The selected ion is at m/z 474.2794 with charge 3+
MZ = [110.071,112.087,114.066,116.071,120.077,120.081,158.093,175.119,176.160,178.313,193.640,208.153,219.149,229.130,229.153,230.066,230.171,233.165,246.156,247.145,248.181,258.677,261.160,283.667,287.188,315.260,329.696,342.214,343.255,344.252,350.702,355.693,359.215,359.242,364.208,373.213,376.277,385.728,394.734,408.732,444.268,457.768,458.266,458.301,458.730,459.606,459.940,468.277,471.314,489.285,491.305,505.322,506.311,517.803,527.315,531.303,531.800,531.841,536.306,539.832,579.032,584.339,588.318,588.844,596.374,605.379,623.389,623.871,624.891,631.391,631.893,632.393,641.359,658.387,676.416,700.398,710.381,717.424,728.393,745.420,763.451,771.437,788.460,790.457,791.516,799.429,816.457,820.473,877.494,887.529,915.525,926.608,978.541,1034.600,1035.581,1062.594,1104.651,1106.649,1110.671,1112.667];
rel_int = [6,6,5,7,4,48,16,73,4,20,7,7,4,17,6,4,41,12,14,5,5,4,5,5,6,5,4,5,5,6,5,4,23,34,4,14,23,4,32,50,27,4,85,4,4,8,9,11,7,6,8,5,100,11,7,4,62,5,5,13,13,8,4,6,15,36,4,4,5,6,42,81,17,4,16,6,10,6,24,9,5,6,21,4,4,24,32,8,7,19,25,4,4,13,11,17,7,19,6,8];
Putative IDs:
1. [TMT6plex]-RGTGGSAVFIAR - confident, 99%
Calculated mass: 1419.8149 Da
Precursor mass error: +1.0 ppm
Matched intensity: 62%
Backbone bonds with an ion: 11 of 11
Neutral mass: 1419.816 Da
Order not shown by the fragments: none
Labelled peaks: 112.087: imm. R-NH3, 120.081: imm. F, 158.093: y1-NH3, 175.119: y1, 193.640: b1(2+), 219.149: internal VF-CO, 229.130: y2-NH3, 230.171: cleaved tag, 233.165: internal FI-CO, 246.156: y2, 247.145: internal VF, 261.160: internal FI, 329.696: b5(2+), 342.214: y3-NH3, 359.242: y3, 364.208: b6-H2O(2+), 373.213: b6(2+), 408.732: b7(2+), 458.266: b8(2+), 468.277: precursor-H2O(3+), 489.285: y4-NH3, 506.311: y4, 527.315: b3-NH3, 531.800: b9(2+), 584.339: b4-NH3, 605.379: y5, 641.359: b5-NH3, 658.387: b5, 676.416: y6, 717.424: a6, 728.393: b6-NH3, 745.420: b6, 763.451: y7, 788.460: a7, 799.429: b7-NH3, 816.457: b7, 820.473: y8, 877.494: y9, 887.529: a8, 915.525: b8, 978.541: y10, 1034.600: a9, 1062.594: b9

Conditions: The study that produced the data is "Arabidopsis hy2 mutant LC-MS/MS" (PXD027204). The biological material was derived from Arabidopsis thaliana. The sample: strain: Col-4; material: seedlings; genotype: wild type; medium: half-strength Murashige and Skoog, 1% sucrose, agar; fraction: 5. The digestion used trypsin. Precursors were fragmented using HCD; instrument: Orbitrap Fusion Lumos.